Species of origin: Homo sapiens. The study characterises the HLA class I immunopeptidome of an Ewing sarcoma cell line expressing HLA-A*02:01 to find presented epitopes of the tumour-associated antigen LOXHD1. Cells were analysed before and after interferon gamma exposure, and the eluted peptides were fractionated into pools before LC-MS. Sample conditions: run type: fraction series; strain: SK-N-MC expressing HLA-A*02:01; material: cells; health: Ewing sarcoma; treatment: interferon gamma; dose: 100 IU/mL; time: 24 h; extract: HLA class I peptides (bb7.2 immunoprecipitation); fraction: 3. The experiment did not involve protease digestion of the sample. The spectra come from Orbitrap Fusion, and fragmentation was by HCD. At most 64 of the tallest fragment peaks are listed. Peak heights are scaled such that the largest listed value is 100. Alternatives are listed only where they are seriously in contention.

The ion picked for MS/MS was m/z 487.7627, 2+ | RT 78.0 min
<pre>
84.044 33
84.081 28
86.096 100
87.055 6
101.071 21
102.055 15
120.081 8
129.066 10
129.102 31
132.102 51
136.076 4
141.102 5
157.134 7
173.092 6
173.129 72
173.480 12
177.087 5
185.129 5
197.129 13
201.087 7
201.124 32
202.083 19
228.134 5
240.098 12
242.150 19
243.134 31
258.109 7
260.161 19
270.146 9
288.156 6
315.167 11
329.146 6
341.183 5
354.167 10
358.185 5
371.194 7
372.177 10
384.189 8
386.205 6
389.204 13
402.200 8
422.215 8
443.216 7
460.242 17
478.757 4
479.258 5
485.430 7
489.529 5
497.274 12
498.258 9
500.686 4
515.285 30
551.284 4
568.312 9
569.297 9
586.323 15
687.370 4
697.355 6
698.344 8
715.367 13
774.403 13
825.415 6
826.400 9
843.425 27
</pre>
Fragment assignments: 132.102 y1+, 260.161 y2+, 389.204 y3+, 460.242 y4+, 687.370 y6+, 774.403 y7+, 201.124 b2+, 288.156 b3+, 402.200 b4+, 515.285 b5+, 586.323 b6+, 715.367 b7+, 843.425 b8+, 242.150 y2-H2O+, 243.134 y2-NH3+, 371.194 y3-H2O+, 372.177 y3-NH3+, 443.216 y4-NH3+, 270.146 b3-H2O+, 384.189 b4-H2O+, 497.274 b5-H2O+, 498.258 b5-NH3+, 568.312 b6-H2O+, 569.297 b6-NH3+, 697.355 b7-H2O+, 698.344 b7-NH3+, 825.415 b8-H2O+, 826.400 b8-NH3+, 173.129 a2+, 478.757 precursor-H2O++, 157.134 internal LA-CO, 173.092 internal AE-CO, 185.129 internal LA, 201.087 internal AE, 202.083 internal SN, 228.134 internal NL, 240.098 internal EQ-H2O, 258.109 internal EQ, 315.167 internal LSN, 329.146 internal AEQ, 386.205 internal SNLA, 84.044 immonium E-H2O, 86.096 immonium L/I, 87.055 immonium N, 101.071 immonium Q, 102.055 immonium E, 479.258 precursor-H2O++ iso1
Putative IDs:
1) SLSNLAEQL 99%
PTMs: none | Molecular formula: C41H71N11O16 | Mass error: +2.9 ppm | Share of listed intensity explained: 82% | Bond coverage: 7 of 8 | Measured neutral mass: 973.511 Da | Residues the ladder does not order: S1-L2